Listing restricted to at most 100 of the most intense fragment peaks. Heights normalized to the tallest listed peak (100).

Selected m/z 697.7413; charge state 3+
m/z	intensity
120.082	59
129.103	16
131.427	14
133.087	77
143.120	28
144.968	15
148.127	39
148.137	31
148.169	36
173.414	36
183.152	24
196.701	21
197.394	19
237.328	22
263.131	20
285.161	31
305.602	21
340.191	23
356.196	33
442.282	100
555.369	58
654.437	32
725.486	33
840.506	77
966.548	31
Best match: AVNAPLETGITAIDAVLPIGR
How sure: 0.90
Modified residues: none
Calculated monoisotopic mass: 2090.1736 Da
Precursor mass error: +13.6 ppm
Intensity explained: 50%
Backbone bonds with an ion: 8 of 20
Observed mass: 2090.202 Da
Residues the ladder does not order: A1-N3, P5-I10, T11-I13, P18-R21
Assignments: [(143.12, "a2"), (285.16, "b3"), (340.19, "int. PLE"), (356.20, "b4"), (442.28, "y4"), (555.37, "y5"), (654.44, "y6"), (725.49, "y7"), (840.51, "y8"), (966.55, "b10")]

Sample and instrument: Protease used: trypsin. Run on Orbitrap Fusion, fragmented with HCD.